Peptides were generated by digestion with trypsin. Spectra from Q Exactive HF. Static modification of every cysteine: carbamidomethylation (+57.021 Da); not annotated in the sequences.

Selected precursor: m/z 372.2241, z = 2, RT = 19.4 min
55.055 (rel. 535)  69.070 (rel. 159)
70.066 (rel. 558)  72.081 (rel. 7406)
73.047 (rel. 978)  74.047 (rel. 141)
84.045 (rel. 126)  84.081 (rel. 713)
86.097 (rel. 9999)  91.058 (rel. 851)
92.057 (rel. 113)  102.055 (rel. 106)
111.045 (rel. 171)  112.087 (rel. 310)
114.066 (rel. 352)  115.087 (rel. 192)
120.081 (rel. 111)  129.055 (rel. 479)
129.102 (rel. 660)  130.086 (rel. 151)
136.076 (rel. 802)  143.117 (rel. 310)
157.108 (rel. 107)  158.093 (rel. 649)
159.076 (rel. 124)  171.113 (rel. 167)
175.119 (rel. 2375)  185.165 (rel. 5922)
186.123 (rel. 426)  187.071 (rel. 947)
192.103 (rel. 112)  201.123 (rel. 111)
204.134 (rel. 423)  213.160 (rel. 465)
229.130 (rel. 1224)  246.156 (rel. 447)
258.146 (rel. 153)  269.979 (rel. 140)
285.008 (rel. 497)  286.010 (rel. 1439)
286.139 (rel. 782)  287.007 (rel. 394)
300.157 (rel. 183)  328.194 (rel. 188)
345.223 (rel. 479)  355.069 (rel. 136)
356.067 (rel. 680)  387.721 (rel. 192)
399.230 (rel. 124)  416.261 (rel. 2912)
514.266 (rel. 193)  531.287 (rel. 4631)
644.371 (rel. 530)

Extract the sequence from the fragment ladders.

At charge 2+, a precursor m/z of 372.2241 gives a neutral mass of 742.434 Da.

Series: y; read from: C-terminus; start: water plus a proton (19.018):
y1 175.119: +156.101 = R
y2 246.156: +71.037 = A
y3 345.223: +99.067 = V
y4 416.261: +71.038 = A
y5 531.287: +115.026 = D
y6 644.371: +113.084 = L/I
From: last y ion; to: whole peptide (MH+); difference: 99.07 = V

The spectrum is assigned to VIDAVAR, calculated mass 742.434 Da. The steps do not tell L from I, so the letters chosen there are not shown by the ladders.

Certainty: 99%
Interpreted peaks:
- immonium V, 72.081
- immonium L/I, 86.097
- immonium R-NH3, 112.087
- internal-AV-CO, 143.117
- y1-H2O, 157.108
- y1-NH3, 158.093
- internal-DA-CO, 159.076
- internal-AV, 171.113
- y1, 175.119
- a2, 185.165
- internal-DA, 187.071
- b2, 213.160
- y2-NH3, 229.130
- y2, 246.156
- internal-DAV, 286.139
- internal-IDA, 300.157
- y3-NH3, 328.194
- y3, 345.223
- y4, 416.261
- y5-NH3, 514.266
- y5, 531.287
- y6, 644.371